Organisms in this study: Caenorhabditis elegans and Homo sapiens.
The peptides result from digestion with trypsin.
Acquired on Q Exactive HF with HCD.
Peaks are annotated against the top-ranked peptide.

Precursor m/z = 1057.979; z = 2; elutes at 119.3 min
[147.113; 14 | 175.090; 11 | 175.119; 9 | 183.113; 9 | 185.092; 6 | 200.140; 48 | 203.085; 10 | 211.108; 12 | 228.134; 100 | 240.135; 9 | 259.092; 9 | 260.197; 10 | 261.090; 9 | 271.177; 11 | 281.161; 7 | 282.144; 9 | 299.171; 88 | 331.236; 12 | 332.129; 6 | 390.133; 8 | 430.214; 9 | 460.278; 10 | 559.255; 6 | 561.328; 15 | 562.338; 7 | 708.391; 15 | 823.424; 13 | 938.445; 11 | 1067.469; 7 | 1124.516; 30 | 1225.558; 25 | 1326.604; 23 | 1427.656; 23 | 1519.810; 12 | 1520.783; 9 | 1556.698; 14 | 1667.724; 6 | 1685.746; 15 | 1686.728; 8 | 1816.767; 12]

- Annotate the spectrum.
  147.113 y1
260.197 y2
331.236 y3
460.278 y4
561.328 y5
708.391 y6
823.424 y7
938.445 y8
1124.516 y10
1225.558 y11
1326.604 y12
1427.656 y13
1556.698 y14
1685.746 y15
1816.767 y16
228.134 b2
299.171 b3
430.214 b4
559.255 b5
1667.724 y15-H2O
211.108 b2-NH3
281.161 b3-H2O
282.144 b3-NH3
200.140 a2
271.177 a3
175.090 internal AM-CO
203.085 internal AM
259.092 internal EE
261.090 internal ME
332.129 internal AME
390.133 internal MEE

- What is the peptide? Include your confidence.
  NLAMEETTTGEDDFTEAIK (almost certain)

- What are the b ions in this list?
  b2, b3, b4 and b5.

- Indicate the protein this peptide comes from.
  BSD domain-containing protein (CELE_Y97E10AR.6, Q965R9, Caenorhabditis elegans), residues 161 to 179.

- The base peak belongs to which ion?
  m/z: 228.134 | Ion: b2 | Description: the first 2 residues (NL), charge 1+

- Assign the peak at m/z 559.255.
  Identity of m/z 559.255: b5 - the first 5 residues (NLAME), charge 1+.